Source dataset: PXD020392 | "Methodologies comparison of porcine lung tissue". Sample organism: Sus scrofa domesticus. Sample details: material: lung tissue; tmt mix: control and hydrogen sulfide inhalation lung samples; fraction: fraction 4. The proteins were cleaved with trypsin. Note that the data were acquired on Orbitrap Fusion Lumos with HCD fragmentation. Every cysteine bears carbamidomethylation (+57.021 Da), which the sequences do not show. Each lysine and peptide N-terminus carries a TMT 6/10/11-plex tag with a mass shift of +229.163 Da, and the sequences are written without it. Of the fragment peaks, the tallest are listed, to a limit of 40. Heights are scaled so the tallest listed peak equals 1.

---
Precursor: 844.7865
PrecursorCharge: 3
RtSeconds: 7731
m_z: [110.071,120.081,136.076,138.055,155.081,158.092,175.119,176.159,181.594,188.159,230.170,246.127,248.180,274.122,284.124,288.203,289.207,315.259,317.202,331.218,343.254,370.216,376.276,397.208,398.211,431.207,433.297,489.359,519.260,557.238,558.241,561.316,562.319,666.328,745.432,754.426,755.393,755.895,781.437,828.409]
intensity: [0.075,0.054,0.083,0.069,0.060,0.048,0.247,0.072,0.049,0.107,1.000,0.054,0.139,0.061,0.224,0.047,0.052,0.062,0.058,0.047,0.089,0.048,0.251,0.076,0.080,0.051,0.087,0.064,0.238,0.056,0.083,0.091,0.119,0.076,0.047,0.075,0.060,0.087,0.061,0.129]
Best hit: SSDFLEKEDLESGGFGK
How sure: probable
Modified residues: only the fixed ones; Calculated mass: 2531.3364 Da; Error: +0.5 ppm; Bond coverage: 7 of 16; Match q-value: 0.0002; Measured neutral mass: 2531.338 Da
Assigned peaks: y1 at 376.276, y2 at 433.297, y6 at 781.437, b1 at 317.202, b3 at 519.260, b4 at 666.328, b9²⁺ at 755.393, a1 at 289.207, imm F at 120.081, cleaved tag at 230.170, b9²⁺ iso1 at 755.895